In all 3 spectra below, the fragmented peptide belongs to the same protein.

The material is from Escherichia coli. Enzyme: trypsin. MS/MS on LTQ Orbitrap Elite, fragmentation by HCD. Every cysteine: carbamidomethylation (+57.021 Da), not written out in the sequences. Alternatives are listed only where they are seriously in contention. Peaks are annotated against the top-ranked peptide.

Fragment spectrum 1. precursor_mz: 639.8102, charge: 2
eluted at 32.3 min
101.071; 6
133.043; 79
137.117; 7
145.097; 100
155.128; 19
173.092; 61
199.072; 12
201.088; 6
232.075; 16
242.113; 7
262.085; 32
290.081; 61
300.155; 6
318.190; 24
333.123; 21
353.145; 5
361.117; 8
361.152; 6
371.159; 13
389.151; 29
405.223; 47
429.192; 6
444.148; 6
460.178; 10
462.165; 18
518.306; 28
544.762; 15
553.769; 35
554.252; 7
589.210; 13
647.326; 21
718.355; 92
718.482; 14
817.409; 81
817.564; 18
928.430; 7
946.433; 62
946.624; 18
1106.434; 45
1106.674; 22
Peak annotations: imm(C(cam)) (133.043), y1-H2O (137.117), a2 (145.097), y1 (155.128), b2 (173.092), internal EVA (300.155), y2 (318.190), b3 (333.123), internal ACE (361.117), internal CEV (389.151), y3 (405.223), internal EVAE (429.192), b4 (462.165), y4 (518.306), y9-H2O^2+ (544.762), y9^2+ (553.769)
Match: TACEVAEISYK(+8), 0.99

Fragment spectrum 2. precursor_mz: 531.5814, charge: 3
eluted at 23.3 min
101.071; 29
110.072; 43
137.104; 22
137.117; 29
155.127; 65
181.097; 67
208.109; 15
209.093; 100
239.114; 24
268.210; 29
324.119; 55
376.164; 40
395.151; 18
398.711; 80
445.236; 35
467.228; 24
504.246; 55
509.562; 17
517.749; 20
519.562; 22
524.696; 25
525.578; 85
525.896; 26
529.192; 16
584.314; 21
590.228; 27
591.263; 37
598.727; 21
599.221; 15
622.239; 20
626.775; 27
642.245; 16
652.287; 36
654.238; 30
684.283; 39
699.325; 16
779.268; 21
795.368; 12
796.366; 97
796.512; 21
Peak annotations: a1 (101.071), imm(H) (110.072), y1 (155.127), y2 (268.210), b4-NH3 (395.151), y8^2+ (467.228), y9^2+ (517.749), b10-H2O^2+ (524.696), parent-NH3^3+ (525.896), internal PDGMQ (529.192), y5 (584.314), b11-H2O^2+ (590.228), y10^2+ (591.263), b11^2+ (599.221), y11^2+ (626.775), b6-H2O (642.245), y12-CH4SO^2+ (652.287), b12-H2O^2+ (654.238), y12^2+ (684.283), y6 (699.325)
Match: QPDAM(ox)THPDGMQIK(+8), 0.99

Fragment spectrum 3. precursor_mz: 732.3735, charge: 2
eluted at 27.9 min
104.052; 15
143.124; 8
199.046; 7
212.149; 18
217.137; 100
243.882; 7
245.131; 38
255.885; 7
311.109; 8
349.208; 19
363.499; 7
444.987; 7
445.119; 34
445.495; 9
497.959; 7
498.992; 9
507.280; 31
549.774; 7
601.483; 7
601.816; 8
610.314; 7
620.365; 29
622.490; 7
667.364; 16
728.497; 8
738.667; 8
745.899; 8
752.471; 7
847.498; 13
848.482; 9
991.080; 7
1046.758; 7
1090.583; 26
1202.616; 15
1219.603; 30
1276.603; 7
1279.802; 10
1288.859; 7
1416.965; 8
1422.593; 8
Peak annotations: imm(M) (104.052), y2 (212.149), a2 (217.137), b2 (245.131), y3 (349.208), y5 (507.280), y11^2+ (610.314), y6 (620.365), y8 (847.498), y10 (1090.583), y11-NH3 (1202.616), y11 (1219.603)
Match: MLEDQNLISAHGK(+8), 0.99

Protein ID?
cAMP-activated global transcriptional regulator CRP (crp, P0ACK0).

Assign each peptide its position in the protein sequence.
TACEVAEISYK (91-101), QPDAMTHPDGMQIK (154-167), MLEDQNLISAHGK (190-202).

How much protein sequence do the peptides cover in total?
18% (38 of 210 residues).